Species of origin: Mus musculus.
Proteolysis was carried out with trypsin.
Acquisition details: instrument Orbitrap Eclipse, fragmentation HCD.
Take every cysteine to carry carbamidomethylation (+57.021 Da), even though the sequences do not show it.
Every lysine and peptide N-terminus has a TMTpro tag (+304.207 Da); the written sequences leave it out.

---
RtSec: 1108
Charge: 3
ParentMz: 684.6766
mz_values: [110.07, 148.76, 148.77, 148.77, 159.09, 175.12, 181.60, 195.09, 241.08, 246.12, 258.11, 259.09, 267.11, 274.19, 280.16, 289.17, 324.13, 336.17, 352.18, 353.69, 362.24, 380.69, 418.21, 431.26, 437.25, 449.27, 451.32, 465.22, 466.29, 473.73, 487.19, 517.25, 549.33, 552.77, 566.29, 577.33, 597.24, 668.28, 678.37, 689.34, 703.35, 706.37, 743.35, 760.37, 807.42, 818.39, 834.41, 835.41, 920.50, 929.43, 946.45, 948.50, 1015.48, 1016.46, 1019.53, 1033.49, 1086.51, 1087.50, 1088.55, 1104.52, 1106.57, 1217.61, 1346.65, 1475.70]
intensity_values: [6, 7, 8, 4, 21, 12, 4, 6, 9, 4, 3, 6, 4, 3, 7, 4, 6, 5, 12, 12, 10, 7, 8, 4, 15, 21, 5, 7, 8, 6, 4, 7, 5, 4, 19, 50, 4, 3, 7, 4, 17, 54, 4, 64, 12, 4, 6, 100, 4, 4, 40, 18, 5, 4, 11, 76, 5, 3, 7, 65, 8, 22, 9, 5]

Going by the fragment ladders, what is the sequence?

With m/z 684.6766 and charge 3+, the precursor has a neutral mass of 2051.008 Da.

y ladder, starting at 19.018 for water plus a proton, read from the C-terminus:
y1 175.12: +156.10 = R
y2 274.19: +99.07 = V
y3 437.25: +163.06 = Y
y4 566.29: +129.04 = E
y5 703.35: +137.06 = H
y6 760.37: +57.02 = G
y7 946.45: +186.08 = W
y8 1033.49: +87.04 = S
y9 1104.52: +71.03 = A
y10 1217.61: +113.09 = L/I
y11 1346.65: +129.04 = E
y12 1475.70: +129.05 = E
From the last y ion to the whole peptide (MH+): 576.32 = a gap that this step does not resolve

For the b series, read from the N-terminus and start from a proton (1.007):
b1 362.24: +361.23 = G with the terminal +304.21
b2 449.27: +87.03 = S
b3 577.33: +128.06 = Q
b4 706.37: +129.04 = E
b5 835.41: +129.04 = E
b6 948.50: +113.09 = L/I
b7 1019.53: +71.03 = A
b8 1106.57: +87.04 = S

Answer: the peptide is GSQEELASWGHEYVR, with calculated mass 2051.003 Da. The steps do not tell L from I, so the letters chosen there are not shown by the ladders.

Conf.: almost certain
Fragment annotation: 175.12 y1, 274.19 y2, 437.25 y3, 566.29 y4, 703.35 y5, 352.18 y5++, 760.37 y6, 380.69 y6++, 946.45 y7, 473.73 y7++, 1033.49 y8, 517.25 y8++, 1104.52 y9, 552.77 y9++, 1217.61 y10, 1346.65 y11, 1475.70 y12, 362.24 b1, 449.27 b2, 577.33 b3, 706.37 b4, 835.41 b5, 948.50 b6, 1019.53 b7, 1106.57 b8, 743.35 y6-NH3, 929.43 y7-NH3, 465.22 y7-NH3++, 1015.48 y8-H2O, 1016.46 y8-NH3, 1086.51 y9-H2O, 1087.50 y9-NH3, 431.26 b2-H2O, 689.34 b4-NH3, 818.39 b5-NH3, 1088.55 b8-H2O, 549.33 a3, 678.37 a4, 807.42 a5, 920.50 a6, 195.09 int. GH, 241.08 int. EE-H2O, 258.11 int. QE, 259.09 int. EE, 267.11 int. HE, 324.13 int. GHE, 487.19 int. GHEY, 110.07 immonium H, 159.09 immonium W